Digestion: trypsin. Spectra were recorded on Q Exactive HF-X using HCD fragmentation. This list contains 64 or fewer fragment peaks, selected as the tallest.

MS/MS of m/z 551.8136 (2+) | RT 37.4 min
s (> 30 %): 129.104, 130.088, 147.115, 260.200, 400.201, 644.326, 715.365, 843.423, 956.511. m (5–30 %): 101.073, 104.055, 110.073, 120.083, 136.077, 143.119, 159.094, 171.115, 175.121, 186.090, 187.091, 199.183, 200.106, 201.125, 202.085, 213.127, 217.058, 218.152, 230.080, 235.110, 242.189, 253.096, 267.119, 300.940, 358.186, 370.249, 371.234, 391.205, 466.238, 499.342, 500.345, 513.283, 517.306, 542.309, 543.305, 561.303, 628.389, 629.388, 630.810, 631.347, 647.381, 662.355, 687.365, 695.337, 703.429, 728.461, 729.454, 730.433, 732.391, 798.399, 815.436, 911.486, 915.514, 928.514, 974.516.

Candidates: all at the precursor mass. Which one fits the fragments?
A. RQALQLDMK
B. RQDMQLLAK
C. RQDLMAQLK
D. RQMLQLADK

Answer: C (RQDLMAQLK). Number of matched b and y ions: 2 for A, 5 for B, 10 for C and 2 for D.

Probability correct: 0.99
Annotated peaks: immonium Q 101.073; immonium M 104.055; y1-H2O 129.104; y1-NH3 130.088; y1 147.115; internal AQ 200.106; y2-H2O 242.189; y2 260.200; b6^2+ 358.186; y3-H2O 370.249; y3-NH3 371.234; b3 400.201; b4 513.283; precursor-NH3^2+ 543.305; b5 644.326; a6 687.365; y6 703.429; b6 715.365; b7 843.423; a8 928.514; b8 956.511